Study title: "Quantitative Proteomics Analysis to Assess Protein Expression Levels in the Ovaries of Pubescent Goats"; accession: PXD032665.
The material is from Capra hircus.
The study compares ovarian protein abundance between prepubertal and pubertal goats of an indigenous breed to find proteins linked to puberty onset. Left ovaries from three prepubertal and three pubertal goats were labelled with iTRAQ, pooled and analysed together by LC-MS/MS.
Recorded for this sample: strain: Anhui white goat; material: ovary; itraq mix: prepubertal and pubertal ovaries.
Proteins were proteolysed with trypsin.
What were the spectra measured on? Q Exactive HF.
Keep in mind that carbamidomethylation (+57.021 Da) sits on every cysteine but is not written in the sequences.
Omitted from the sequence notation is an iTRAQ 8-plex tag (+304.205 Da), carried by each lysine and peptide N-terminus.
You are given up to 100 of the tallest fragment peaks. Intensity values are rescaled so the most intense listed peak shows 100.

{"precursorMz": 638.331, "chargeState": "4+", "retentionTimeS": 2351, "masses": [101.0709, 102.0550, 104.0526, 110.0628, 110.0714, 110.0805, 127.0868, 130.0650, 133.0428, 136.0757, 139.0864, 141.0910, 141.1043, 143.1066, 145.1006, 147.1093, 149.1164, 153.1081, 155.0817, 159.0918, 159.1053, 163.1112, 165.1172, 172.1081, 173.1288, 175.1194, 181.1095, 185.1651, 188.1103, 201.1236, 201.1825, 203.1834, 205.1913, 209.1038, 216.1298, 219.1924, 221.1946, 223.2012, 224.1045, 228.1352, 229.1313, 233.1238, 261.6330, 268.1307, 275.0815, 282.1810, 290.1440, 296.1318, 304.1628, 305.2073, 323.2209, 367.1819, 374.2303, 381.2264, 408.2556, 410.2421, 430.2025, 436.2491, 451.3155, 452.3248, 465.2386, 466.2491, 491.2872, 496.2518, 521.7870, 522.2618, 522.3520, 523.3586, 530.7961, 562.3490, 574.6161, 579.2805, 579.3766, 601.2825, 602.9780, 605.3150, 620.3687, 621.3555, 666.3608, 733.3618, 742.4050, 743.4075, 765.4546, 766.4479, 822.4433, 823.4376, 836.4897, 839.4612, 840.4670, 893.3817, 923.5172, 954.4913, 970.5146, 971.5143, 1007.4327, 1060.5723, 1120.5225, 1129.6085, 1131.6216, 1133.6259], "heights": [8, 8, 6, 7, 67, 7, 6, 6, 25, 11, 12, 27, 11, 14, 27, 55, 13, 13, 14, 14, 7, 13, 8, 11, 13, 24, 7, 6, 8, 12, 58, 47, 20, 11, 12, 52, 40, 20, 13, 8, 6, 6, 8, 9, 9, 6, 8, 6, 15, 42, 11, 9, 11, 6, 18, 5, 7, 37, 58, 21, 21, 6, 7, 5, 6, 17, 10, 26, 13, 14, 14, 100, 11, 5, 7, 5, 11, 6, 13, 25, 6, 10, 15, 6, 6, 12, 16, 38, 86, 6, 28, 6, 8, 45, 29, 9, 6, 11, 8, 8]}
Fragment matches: y1 +K = 451.3155, y2 +Q = 579.3766, y3 +W = 765.4546, y4 +A = 836.4897, y5 +S = 923.5172, y6 +H = 1060.5723, y6²⁺ = 530.7961, y7 +A = 1131.6216, y9²⁺ +TV = 666.3608, b1 +C = 465.2386, b2 +G = 522.2618, b3 +G = 579.2805, b5 +PG = 733.3618, b6 +C = 893.3817, b8 +GG = 1007.4327, b9 +L = 1120.5225, y2-NH3 = 562.3490, y4-NH3²⁺ = 410.2421, y6-H2O²⁺ = 521.7870, internal GGL = 228.1352, internal GCG = 275.0815, internal AHS = 296.1318, Imm-Q = 101.0709, Imm-H = 110.0714, Imm-C(cam) = 133.0428, Imm-W = 159.0918
Suggested sequence: CGGPGCGGLVTVAHSAWQK, probability 0.99
PTMs: only the fixed ones
Calculated monoisotopic mass: 2549.3093 Da
Matched intensity: 31%
Bonds covered: 15 of 18
Neutral mass: 2549.295 Da